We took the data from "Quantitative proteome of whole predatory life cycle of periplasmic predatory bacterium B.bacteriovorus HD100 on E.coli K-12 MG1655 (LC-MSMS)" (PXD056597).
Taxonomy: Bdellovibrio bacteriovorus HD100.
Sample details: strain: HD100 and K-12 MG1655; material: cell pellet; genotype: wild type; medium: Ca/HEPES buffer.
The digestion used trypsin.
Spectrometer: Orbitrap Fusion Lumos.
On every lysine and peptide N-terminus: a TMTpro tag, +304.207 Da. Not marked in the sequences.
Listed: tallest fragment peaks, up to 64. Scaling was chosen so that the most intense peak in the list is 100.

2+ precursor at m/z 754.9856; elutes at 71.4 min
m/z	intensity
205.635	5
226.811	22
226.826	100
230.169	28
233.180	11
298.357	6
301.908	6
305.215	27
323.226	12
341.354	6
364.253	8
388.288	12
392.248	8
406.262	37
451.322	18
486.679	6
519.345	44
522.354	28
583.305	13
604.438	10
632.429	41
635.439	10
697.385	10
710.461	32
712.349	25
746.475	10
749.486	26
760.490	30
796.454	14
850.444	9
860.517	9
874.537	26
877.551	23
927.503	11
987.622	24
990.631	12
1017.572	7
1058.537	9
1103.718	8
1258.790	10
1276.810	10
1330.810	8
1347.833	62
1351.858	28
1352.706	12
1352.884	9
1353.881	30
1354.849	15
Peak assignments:
519.35	b2
632.43	b3
406.26	b1
710.46	b7++
760.49	b4
522.35	y2
305.22	tag ion
874.54	b5
749.49	y4
987.62	b6
877.55	y5
990.63	y6
635.44	y3
746.48	precursor-NH3++
604.44	a3
860.52	y5-NH3
1103.72	y7
Proposed sequence: TLIQNLKA (0.99)
Calculated monoisotopic mass: 1507.9583 Da
Error: -1.1 ppm
From protein: Transcriptional regulator, TetR family (Bd2071, Q6MLE1)
Protein's organism: Bdellovibrio bacteriovorus
Precursor neutral mass: 1507.957 Da
Residues whose order the peaks leave open: none